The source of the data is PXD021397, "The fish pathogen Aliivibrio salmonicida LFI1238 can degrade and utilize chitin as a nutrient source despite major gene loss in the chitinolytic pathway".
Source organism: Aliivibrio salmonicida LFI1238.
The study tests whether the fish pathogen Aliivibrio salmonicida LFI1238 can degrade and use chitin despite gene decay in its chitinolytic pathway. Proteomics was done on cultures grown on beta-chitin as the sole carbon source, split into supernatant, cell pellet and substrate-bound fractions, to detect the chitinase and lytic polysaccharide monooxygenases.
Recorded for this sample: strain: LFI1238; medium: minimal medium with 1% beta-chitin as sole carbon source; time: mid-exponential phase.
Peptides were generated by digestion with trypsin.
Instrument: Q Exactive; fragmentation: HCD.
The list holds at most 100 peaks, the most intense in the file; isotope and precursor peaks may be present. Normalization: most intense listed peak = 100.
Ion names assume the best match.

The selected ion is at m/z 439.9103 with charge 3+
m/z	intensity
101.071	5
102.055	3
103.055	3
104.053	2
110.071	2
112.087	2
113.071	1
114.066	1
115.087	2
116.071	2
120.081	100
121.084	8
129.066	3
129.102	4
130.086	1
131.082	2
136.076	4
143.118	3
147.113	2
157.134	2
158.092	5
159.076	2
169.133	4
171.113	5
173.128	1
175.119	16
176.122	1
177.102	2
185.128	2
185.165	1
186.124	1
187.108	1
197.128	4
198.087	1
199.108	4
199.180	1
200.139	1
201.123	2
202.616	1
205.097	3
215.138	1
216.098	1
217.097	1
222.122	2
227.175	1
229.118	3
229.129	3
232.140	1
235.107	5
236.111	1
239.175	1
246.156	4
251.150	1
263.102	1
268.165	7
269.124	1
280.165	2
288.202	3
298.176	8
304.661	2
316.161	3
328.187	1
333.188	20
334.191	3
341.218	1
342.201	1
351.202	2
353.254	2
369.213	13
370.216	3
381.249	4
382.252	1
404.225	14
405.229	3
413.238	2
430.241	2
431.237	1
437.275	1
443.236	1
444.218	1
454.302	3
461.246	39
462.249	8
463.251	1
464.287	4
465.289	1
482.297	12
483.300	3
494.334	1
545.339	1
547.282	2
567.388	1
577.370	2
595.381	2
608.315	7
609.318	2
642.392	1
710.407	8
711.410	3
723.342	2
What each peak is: y1 at 175.12, y2 at 246.16, y3 at 333.19, y4 at 404.23, y4^2 at 202.62, y5 at 461.25, y6 at 608.32, y6^2 at 304.66, y7 at 723.34, b2 at 199.11, b3 at 298.18, b4 at 369.21, b5 at 482.30, b6 at 595.38, b7 at 710.41, y1-NH3 at 158.09, y2-NH3 at 229.13, y3-NH3 at 316.16, y5-H2O at 443.24, y5-NH3 at 444.22, y5-H2O^2 at 222.12, b3-H2O at 280.17, b4-H2O at 351.20, b5-H2O at 464.29, b6-H2O at 577.37, a2 at 171.11, a4 at 341.22, a5 at 454.30, a6 at 567.39, internal GA-CO at 101.07, internal GA at 129.07, internal AS-CO at 131.08, internal AL-CO at 157.13, internal AS at 159.08, internal PV-CO at 169.13, internal FG-CO at 177.10, internal AL at 185.13, internal PV at 197.13, internal GAS-H2O at 198.09, internal LL-CO at 199.18, internal LD-CO at 201.12, internal FG at 205.10, internal GAS at 216.10, internal LL at 227.18, internal LD at 229.12, internal DF-CO at 235.11, internal DF at 263.10, internal PVA at 268.17, internal LLD at 342.20, internal PVAL at 381.25, internal ALLD at 413.24, internal PVALL at 494.33, imm. R-NH3 at 112.09, imm. F at 120.08, imm. F 13C at 121.08, y1 13C at 176.12, internal DF-CO 13C at 236.11, y3 13C at 334.19, b4 13C at 370.22, internal PVAL 13C at 382.25, y4 13C at 405.23, y5 13C at 462.25, y5 13C2 at 463.25, b5-H2O 13C at 465.29, b5 13C at 483.30, y6 13C at 609.32, b7 13C at 711.41
Assignment: TPVALLDFGASAR 0.99
PTMs: none
Error: +0.2 ppm
Backbone bonds with an ion: 11 of 12
From protein: Phosphoribosylformylglycinamidine synthase (purL, B6EH08)
Protein positions: 702-714
Organism: Aliivibrio salmonicida
Measured neutral mass: 1316.709 Da